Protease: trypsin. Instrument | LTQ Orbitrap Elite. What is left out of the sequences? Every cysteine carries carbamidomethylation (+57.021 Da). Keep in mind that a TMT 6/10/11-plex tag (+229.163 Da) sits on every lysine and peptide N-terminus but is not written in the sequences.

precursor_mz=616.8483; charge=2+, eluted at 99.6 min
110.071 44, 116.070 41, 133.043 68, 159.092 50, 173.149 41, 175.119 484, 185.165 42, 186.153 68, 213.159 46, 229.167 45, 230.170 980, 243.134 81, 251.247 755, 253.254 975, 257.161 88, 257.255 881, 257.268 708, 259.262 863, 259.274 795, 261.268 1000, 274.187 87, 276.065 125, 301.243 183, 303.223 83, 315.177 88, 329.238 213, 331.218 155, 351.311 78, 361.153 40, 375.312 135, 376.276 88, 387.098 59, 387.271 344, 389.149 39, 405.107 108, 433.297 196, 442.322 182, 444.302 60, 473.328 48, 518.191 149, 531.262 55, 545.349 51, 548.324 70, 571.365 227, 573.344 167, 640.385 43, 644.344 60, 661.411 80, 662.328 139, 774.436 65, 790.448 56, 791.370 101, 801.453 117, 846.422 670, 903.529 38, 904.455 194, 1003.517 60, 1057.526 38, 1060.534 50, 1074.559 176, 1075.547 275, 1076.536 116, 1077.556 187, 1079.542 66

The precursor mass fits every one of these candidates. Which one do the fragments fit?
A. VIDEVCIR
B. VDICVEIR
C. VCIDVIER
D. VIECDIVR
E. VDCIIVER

D (VIECDIVR).

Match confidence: firm
Peak annotations: 133.043 imm C(cam), 175.119 y1, 230.170 intact tag, 257.161 y2-NH3, 274.187 y2, 301.243 a1, 329.238 b1, 387.098 internal ECD-H2O, 387.271 y3, 389.149 internal CDI, 405.107 internal ECD, 442.322 b2, 518.191 internal IECD, 571.365 b3, 662.328 y5, 791.370 y6, 846.422 b5, 904.455 y7